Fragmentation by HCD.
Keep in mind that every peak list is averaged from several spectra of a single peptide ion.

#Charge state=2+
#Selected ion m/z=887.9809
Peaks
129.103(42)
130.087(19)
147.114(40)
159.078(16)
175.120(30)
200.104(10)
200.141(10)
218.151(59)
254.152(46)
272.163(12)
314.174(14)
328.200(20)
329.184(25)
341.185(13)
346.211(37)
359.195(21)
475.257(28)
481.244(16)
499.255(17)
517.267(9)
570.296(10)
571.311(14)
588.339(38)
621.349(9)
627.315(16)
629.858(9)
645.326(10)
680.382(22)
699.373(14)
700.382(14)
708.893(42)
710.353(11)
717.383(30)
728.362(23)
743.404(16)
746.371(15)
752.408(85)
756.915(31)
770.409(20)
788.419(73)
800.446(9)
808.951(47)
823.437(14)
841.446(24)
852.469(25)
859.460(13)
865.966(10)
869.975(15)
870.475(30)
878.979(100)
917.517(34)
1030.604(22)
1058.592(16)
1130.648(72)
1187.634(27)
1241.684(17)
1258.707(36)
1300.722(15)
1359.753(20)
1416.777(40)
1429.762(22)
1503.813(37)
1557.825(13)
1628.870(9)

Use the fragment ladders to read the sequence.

Precursor neutral mass is 1773.947 Da (m/z 887.9809, charge state 2+).

y ladder as read from the C-terminus, with water plus a proton (19.018) as the base:
y1 147.114: +128.096 = K
y2 218.151: +71.037 = A
y3 346.211: +128.060 = Q
y4 475.257: +129.046 = E
y5 588.339: +113.082 = L/I
y6 717.383: +129.044 = E
y7 788.419: +71.036 = A
y? 1130.648: +342.229 = a gap that this step does not resolve
y? 1258.707: +128.059 = Q
y? 1359.753: +101.046 = T
y? 1416.777: +57.024 = G
y? 1503.813: +87.036 = S
From the last y ion up to MH+: 271.14 = a gap that could be D + R

Take a proton (1.007) as the start and read the b series from the N-terminus:
b2 159.078: +158.071 = a gap that could be A + S, or G + T
b3 272.163: +113.085 = L/I
b4 359.195: +87.032 = S
b6 517.267: +158.072 = a gap that could be A + S, or G + T
b7 645.326: +128.059 = Q
b8 746.371: +101.045 = T
b9 859.460: +113.089 = L/I
b11 1058.592: +199.132 = a gap that could be A + K
b12 1187.634: +129.042 = E
b13 1300.722: +113.088 = L/I
b14 1429.762: +129.040 = E
b15 1557.825: +128.063 = Q
b16 1628.870: +71.045 = A
Taking water and the last b ion from MH+ leaves 128.07 = K

Across the two ladders, b 859.460 to the complement of y 788.419: 128.08 = K

The steps fix <gap 158.071>LSGTQTLKAELEQAK, where a mass stands for residues that they leave open. Mass does not tell L from I, so L stands for either.

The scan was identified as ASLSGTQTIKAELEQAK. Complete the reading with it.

- AS: calculated 158.069, observed 158.071
Peptide mass: 1773.947 Da (calculated).

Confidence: 99%
Matched peaks: p-H2O++ (878.98), y14++ (752.41), y7+ (788.42), y10+ (1130.65), y2+ (218.15), y15++ (808.95), b3-H2O+ (254.15), y1-H2O+ (129.10), y13++ (708.89), y13+ (1416.78), y1+ (147.11), y5+ (588.34), y14+ (1503.81), y3+ (346.21), y11+ (1258.71), y6+ (717.38), y4+ (475.26), b12+ (1187.63), y3-NH3+ (329.18), y16++ (852.47), b9-H2O+ (841.45), b8-H2O+ (728.36), a11+ (1030.60), b14+ (1429.76), y12++ (680.38), b4+ (359.20), y7-H2O+ (770.41), y12+ (1359.75), y3-H2O+ (328.20), y1-NH3+ (130.09), y11-NH3+ (1241.68), b6-H2O+ (499.26), b7-H2O+ (627.32), b11+ (1058.59), b2+ (159.08), y14-H2O++ (743.40), b8+ (746.37), b13+ (1300.72), y13-NH3++ (700.38), int(AEL) (314.17), y6-H2O+ (699.37), y5-NH3+ (571.31), b15+ (1557.83), b4-H2O+ (341.19), b9+ (859.46), b3+ (272.16), int(QA) (200.10), b7+ (645.33), y2-H2O+ (200.14), y11++ (629.86), y11-NH3++ (621.35), b6+ (517.27), y15-NH3++ (800.45), b16+ (1628.87)